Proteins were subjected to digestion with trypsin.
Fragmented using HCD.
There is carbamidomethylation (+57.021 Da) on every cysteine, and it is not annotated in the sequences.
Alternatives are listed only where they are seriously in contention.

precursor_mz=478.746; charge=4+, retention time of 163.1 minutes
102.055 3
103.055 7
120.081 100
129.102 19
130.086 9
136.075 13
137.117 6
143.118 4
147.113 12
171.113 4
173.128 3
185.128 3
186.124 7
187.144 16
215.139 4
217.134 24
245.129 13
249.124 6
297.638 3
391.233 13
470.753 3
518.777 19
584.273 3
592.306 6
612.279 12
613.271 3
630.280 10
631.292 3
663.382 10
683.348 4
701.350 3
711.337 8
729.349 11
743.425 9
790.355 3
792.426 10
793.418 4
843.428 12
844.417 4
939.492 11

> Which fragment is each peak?
147.113 (y(1) +K), 391.233 (y(3) +PF), 663.382 (y(6) +SGK), 792.426 (y(7) +E), 939.492 (y(8) +F), 518.777 (y(9)²⁺ +P), 592.306 (y(10)²⁺ +F), 630.280 (b(5)), 729.349 (b(6) +V), 129.102 (y(1)-H2O), 130.086 (y(1)-NH3), 612.279 (b(5)-H2O), 711.337 (b(6)-H2O), 102.055 (a(1)), 186.124 (GK internal), 217.134 (FP-CO internal), 245.129 (FP internal), 120.081 (imm. F)

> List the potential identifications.
EERQSVFPFESGKPFK - almost certain, 99%

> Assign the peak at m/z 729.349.
The ion at m/z 729.349 is b(6), corresponding to the first 6 residues (EERQSV), charge 1+.

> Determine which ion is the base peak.
That's imm. F at m/z 120.081, in other words the immonium ion of phenylalanine.